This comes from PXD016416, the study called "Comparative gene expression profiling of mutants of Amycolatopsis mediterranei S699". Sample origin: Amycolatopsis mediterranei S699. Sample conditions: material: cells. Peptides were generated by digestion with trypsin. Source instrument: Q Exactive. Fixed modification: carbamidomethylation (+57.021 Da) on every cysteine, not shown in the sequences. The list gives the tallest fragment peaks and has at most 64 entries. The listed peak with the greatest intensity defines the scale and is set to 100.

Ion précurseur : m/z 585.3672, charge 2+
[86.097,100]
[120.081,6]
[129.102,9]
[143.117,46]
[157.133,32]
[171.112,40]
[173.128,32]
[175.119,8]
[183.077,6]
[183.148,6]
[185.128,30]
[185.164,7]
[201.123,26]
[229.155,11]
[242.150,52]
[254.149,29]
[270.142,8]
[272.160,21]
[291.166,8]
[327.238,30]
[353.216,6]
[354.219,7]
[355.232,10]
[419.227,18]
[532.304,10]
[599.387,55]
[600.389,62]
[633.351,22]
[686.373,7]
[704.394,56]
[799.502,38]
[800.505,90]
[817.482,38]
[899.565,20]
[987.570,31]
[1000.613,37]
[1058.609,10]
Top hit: AVTVSIPTILR (99%)
Formula: C53H96N14O15; Share of listed intensity explained: 34%; Bond coverage: 5 of 10; Observed mass: 1168.720 Da; Order not fixed by the main ion series: A1-V2, S5-I6, P7-L10
Fragment assignments: y1+ 175.119; y5+ 599.387; y7+ 799.502; b2+ 171.112; b3+ 272.160; b3-H2O+ 254.149; b4-H2O+ 353.216; a2+ 143.117; imm. L/I 86.097
Probable second peptide in the scan: LAGLLATLGASGK, 2+, precursor 586.35. Ions: b2+ 185.128; b3+ 242.150; y3+ 291.166; b4+ 355.232; y5+ 419.227; y6+ 532.304; y7+ 633.351; y8+ 704.394; y9+ 817.482